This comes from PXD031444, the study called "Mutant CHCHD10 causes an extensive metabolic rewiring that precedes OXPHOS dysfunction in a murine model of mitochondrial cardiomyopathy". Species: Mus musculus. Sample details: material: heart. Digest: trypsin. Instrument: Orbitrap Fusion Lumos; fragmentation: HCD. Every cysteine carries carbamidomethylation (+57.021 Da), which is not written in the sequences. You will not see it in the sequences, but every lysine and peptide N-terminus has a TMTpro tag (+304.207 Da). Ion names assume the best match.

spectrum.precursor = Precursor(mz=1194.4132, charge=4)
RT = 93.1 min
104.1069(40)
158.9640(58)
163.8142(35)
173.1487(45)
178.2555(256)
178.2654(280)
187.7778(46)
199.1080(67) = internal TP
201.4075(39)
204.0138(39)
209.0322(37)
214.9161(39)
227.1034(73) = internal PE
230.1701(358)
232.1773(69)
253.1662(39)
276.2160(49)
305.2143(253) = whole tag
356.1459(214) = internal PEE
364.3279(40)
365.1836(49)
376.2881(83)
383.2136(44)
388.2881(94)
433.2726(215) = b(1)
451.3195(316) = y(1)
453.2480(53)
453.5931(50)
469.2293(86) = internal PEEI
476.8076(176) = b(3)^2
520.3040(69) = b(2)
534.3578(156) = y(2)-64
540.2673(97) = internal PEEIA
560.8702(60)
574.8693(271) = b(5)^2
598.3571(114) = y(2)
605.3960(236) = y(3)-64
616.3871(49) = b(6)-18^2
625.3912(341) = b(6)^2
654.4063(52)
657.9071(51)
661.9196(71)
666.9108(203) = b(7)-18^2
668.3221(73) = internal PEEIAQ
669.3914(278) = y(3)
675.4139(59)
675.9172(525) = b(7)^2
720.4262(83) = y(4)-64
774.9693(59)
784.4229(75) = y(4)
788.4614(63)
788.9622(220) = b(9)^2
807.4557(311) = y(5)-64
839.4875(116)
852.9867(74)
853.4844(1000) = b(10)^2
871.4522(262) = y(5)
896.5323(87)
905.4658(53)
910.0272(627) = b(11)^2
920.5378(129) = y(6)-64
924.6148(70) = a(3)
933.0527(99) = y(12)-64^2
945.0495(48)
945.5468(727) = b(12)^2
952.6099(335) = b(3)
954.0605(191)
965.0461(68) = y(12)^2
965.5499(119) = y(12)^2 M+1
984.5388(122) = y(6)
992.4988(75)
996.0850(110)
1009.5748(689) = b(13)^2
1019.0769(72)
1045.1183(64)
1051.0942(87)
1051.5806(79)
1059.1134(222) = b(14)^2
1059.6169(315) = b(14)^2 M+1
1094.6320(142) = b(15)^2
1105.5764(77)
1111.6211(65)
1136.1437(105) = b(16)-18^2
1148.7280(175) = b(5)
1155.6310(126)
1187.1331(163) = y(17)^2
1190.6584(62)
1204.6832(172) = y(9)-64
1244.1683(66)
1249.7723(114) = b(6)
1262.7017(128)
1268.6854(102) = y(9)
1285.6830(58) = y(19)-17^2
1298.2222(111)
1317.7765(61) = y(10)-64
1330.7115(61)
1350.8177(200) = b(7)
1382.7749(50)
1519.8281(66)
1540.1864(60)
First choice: QSKPVTTPEEIAQVATISANGDKDIGNIISDAM[Oxidation]K - 99%
Molecular formula: C182[13C]28H353N45[15N]8O68S
Calculated monoisotopic mass: 4773.6216 Da
Precursor mass error: +0.4 ppm
Explained intensity: 72%
Backbone bonds with an ion: 22 of 33
From protein: 60 kDa heat shock protein, mitochondrial (Hspd1, P63038)
Species: Mus musculus
Measured neutral mass: 4773.624 Da